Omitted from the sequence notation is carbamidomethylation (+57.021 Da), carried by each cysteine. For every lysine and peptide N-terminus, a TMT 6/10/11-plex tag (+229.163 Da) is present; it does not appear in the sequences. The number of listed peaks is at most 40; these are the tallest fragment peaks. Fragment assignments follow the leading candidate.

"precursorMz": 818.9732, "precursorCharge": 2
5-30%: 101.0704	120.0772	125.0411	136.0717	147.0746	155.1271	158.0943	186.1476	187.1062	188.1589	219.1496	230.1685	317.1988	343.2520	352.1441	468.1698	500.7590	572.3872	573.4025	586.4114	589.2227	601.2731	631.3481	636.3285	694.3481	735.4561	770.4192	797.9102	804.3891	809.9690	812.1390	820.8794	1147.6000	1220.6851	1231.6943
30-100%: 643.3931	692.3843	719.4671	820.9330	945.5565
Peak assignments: 572.3872 [y3 +PVK], 719.4671 [y4 +F], 945.5565 [y6 +PE], 343.2520 [b1 +I], 692.3843 [b4 +AYD], 809.9690 [precursor-H2O++], 230.1685 [tag ion]
Likeliest peptide: IAYDPEFPVK
P(correct): 0.90
Mods: only the fixed ones | Calculated mass: 1635.9278 Da | Cleavages seen: 4 of 9 | Neutral mass: 1635.932 Da | Order not fixed by the main ion series: A2-D4, P5-E6, P8-K10

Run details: Digestion enzyme: trypsin.